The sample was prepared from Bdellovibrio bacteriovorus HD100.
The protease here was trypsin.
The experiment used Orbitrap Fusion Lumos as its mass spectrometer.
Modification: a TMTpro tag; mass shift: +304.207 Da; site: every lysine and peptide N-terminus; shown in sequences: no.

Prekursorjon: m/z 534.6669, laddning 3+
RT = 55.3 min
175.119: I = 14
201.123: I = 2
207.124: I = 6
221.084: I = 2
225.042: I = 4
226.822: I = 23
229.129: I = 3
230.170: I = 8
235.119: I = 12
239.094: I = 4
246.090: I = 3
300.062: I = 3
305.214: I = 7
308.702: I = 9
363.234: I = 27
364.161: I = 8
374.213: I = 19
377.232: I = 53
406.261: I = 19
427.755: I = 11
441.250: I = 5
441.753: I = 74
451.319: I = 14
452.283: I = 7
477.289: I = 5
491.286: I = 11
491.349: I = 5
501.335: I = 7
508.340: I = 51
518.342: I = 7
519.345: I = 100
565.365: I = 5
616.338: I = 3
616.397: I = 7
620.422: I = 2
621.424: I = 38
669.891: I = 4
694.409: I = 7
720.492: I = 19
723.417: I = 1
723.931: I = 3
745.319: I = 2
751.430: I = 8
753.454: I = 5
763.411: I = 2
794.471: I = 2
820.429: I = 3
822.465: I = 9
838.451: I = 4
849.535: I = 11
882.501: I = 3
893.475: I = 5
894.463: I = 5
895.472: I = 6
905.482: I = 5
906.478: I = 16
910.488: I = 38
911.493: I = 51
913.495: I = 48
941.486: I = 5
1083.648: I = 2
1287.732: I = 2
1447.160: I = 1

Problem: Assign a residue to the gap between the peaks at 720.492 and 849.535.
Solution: gap=129.043; residue=glutamate (E); residue mass=129.043

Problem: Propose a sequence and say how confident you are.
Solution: TIPHEVIGK
Confidence in the match: 0.99

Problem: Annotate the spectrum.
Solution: b2 (519.345), b5 2+ (441.753), b4 2+ (377.232), y2 (508.340), y3 (621.424), y4 (720.492), b1 (406.261), y1 (451.319), int. PH (235.119), b6 2+ (491.286), y5 (849.535), int. PHE (364.161), b3 (616.397), whole tag (305.214), b2-H2O (501.335), int. PH-CO (207.124), b4 (753.454), a2 (491.349), b5 (882.501), y7 (1083.648)
Probably mixed in: FLEGAAR/2 at m/z 534.31, with y1 (175.119), y4 (374.213), b2 (565.365), y6 (616.338), b3 (694.409), b4 (751.430), b5 (822.465)